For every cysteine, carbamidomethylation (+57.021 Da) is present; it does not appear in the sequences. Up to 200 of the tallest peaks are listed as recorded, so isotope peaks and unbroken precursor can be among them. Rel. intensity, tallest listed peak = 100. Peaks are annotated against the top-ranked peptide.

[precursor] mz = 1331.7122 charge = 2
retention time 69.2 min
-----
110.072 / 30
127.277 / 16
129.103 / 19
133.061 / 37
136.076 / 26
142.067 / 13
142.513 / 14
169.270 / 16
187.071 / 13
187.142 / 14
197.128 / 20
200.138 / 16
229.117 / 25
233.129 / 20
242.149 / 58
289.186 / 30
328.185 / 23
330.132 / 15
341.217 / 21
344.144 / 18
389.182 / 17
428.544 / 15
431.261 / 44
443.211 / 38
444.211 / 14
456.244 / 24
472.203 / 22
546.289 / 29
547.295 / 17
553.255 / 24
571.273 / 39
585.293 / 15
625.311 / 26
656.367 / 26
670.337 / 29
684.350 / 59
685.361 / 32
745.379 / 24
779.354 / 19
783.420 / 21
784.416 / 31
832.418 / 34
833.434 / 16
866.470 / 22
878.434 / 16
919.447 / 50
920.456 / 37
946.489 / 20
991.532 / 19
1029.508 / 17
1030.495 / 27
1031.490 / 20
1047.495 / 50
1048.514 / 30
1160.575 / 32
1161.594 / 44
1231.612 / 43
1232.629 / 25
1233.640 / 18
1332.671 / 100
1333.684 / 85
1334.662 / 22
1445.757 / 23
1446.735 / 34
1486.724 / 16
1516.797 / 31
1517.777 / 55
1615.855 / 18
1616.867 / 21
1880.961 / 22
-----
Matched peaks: [(289.19, "y3"), (431.26, "y5"), (546.29, "y6"), (745.38, "y8"), (832.42, "y9"), (919.45, "y10"), (1047.50, "y11"), (1160.58, "y12"), (1231.61, "y13"), (1445.76, "y15"), (1516.80, "y16"), (1615.86, "y17"), (1161.59, "y23(2+)"), (242.15, "b3"), (341.22, "b4"), (456.24, "b5"), (571.27, "b6"), (684.35, "b7"), (783.42, "b8"), (946.49, "b9"), (200.14, "y2-18"), (1030.50, "y11-17"), (553.26, "b6-18"), (1029.51, "b10-18"), (187.07, "internal AD"), (229.12, "internal DI"), (328.19, "internal LVD"), (344.14, "internal DDI"), (443.21, "internal LVDD"), (136.08, "immonium Y"), (444.21, "internal LVDD 13C"), (547.30, "y6 13C"), (920.46, "y10 13C"), (1031.49, "y11-17 13C"), (1616.87, "y17 13C")]
Proposed sequence: GALVDDIVYTVALTAIQSSQADAAAKA (50%); alternatively GALVDDIVYTVALTAIQSSQADAAAAK (40%)
The fragments do not clearly separate these candidates.

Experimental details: The proteins were cleaved with trypsin. Note that the data were acquired on Q Exactive with HCD fragmentation.